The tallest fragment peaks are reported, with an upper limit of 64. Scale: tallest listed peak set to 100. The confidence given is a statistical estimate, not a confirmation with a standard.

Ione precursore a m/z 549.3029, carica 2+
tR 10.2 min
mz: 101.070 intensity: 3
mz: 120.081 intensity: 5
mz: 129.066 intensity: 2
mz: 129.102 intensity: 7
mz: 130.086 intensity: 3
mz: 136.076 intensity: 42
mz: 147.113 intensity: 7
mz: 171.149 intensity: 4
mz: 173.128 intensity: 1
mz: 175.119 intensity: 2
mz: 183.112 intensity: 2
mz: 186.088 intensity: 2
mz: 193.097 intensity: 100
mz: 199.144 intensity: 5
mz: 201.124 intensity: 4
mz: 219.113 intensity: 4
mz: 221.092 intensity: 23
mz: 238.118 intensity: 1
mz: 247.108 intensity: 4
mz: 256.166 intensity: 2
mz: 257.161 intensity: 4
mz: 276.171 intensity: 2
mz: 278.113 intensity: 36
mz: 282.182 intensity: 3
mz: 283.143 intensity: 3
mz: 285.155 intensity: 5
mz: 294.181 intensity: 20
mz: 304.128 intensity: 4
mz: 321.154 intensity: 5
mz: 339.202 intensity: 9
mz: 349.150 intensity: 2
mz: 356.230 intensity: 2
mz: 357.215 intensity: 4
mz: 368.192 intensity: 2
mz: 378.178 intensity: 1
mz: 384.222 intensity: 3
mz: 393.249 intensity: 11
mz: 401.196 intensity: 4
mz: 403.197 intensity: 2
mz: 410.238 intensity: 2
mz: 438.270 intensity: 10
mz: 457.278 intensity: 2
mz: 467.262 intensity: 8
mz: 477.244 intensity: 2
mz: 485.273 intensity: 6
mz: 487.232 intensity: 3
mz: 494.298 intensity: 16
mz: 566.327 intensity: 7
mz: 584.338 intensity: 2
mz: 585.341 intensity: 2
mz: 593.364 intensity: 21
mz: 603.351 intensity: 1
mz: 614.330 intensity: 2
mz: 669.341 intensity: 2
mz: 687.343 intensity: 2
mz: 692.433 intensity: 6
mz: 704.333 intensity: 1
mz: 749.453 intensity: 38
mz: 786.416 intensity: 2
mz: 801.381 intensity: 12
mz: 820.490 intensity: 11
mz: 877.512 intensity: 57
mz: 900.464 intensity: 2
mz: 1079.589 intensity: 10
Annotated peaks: 147.11 y1+ +K, 294.18 y2+ +F, 393.25 y3+ +V, 494.30 y4+ +T, 593.36 y5+ +V, 692.43 y6+ +V, 749.45 y7+ +G, 820.49 y8+ +A, 877.51 y9+ +G, 221.09 b2+ +GY, 278.11 b3+ +G, 349.15 b4+ +A, 129.10 y1-H2O+, 130.09 y1-NH3+, 276.17 y2-H2O+, 487.23 b6-H2O+, 687.34 b8-H2O+, 786.42 b9-H2O+, 193.10 a2+, 321.15 a4+, 101.07 internal GA-CO, 129.07 internal GA, 171.15 internal VV-CO, 173.13 internal VT-CO, 183.11 internal VT-H2O, 186.09 internal GAG, 199.14 internal VV, 201.12 internal VT, 256.17 internal GVV, 285.16 internal GAGV, 357.22 internal GVVT, 120.08 F immonium, 136.08 Y immonium
Sequence: GYGAGVVTVFK (prob. 99%)
Mods: none | Elemental formula: C52H80N12O14 | Matched intensity: 79% | Bond coverage: 9 of 10 | Stretches of unproven order: G1-Y2

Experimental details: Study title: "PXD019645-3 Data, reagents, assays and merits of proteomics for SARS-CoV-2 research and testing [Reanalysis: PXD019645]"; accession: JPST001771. Sample conditions: material: cells. The enzyme used for digestion was trypsin. Measurements were performed with Orbitrap Fusion Lumos as the instrument.